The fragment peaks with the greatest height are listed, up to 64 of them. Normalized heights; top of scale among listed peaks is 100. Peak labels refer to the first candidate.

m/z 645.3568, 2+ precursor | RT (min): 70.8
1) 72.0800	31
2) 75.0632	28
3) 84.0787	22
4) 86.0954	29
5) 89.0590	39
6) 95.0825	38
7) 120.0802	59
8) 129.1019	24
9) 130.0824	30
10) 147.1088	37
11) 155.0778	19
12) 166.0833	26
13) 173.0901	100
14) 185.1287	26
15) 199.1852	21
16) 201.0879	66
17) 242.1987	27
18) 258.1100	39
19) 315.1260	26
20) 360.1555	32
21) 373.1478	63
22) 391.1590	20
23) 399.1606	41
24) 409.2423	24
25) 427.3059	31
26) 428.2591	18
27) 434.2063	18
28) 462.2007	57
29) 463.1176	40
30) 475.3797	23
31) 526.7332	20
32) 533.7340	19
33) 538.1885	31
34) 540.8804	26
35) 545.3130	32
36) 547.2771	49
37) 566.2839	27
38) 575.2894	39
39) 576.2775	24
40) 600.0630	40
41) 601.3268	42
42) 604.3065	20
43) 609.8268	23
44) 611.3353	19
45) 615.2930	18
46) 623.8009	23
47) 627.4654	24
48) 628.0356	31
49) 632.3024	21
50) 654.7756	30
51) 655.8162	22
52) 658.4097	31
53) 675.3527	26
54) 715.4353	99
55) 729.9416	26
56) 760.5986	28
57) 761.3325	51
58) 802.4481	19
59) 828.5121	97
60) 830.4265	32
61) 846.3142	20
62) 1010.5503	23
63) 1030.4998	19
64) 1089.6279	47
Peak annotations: immonium V = 72.0800 | immonium L/I = 86.0954 | immonium F = 120.0802 | y1-H2O = 129.1019 | a2 = 173.0901 | b2 = 201.0879 | b3 = 258.1100 | b4 = 315.1260 | internal EGGF = 391.1590 | b5 = 462.2007 | y11²⁺ = 545.3130 | b6 = 575.2894 | y12-NH3²⁺ = 601.3268 | a7 = 604.3065 | b7 = 632.3024 | y6 = 658.4097 | y7 = 715.4353 | y8 = 828.5121 | y11 = 1089.6279
ID: AEGGFLGADVILK
Chance of being right: 0.99
Other possibilities: none close
Formula: C59H96N14O18
Monoisotopic mass: 1288.7027 Da
Neutral mass: 1288.699 Da

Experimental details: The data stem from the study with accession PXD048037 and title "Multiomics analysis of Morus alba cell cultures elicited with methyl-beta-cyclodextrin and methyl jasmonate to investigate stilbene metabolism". The sample was sourced from Morus alba. Experimental condition: material: suspension culture cells; extract: total protein, phenol extraction, tryptic digest. The peptides result from digestion with trypsin. Tandem mass spectra were obtained on 6550 iFunnel Q-TOF LC/MS by means of CID fragmentation.